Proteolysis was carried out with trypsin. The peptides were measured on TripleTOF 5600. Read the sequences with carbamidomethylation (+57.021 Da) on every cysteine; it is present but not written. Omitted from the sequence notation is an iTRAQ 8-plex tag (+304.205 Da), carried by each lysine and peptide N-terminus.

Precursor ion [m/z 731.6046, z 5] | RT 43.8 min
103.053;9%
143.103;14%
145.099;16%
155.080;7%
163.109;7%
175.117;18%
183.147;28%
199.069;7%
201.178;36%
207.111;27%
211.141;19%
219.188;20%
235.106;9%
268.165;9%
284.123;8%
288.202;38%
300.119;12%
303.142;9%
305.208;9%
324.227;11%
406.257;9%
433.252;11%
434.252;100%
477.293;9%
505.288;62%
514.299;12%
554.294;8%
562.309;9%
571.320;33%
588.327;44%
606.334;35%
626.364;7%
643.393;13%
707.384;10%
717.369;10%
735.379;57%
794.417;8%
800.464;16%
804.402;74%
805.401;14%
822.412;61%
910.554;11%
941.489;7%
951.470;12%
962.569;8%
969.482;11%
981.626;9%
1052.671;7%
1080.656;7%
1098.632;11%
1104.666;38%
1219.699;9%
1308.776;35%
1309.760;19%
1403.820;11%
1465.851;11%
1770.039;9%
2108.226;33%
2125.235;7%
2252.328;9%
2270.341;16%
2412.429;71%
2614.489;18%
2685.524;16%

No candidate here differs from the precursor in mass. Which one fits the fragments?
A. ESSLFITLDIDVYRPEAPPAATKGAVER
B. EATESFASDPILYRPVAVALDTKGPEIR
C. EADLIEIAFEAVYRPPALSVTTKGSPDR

B; EATESFASDPILYRPVAVALDTKGPEIR. Matched b and y ions by option: 2 for A, 17 for B and 3 for C.

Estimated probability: 0.99
Fragment matches: 175.117 is y1+; 288.202 is y2+; 514.299 is y4+; 571.320 is y5+; 1104.666 is y7+; 1219.699 is y8+; 1403.820 is y10+; 1770.039 is y14+; 2412.429 is y19+; 2614.489 is y21+; 2685.524 is y22+; 434.252 is b1+; 505.288 is b2+; 606.334 is b3+; 735.379 is b4+; 822.412 is b5+; 969.482 is b6+; 554.294 is y5-NH3+; 588.327 is b3-H2O+; 717.369 is b4-H2O+; 804.402 is b5-H2O+; 951.470 is b6-H2O+; 406.257 is a1+; 477.293 is a2+; 707.384 is a4+; 794.417 is a5+; 941.489 is a6+; 155.080 is internal GP; 207.111 is internal SF-CO; 235.106 is internal SF; 268.165 is internal PVA; 284.123 is internal GPE; 300.119 is internal SDP; 324.227 is internal PIL; 433.252 is internal LYR; 643.393 is internal PILYR; 805.401 is b5-H2O+ isotope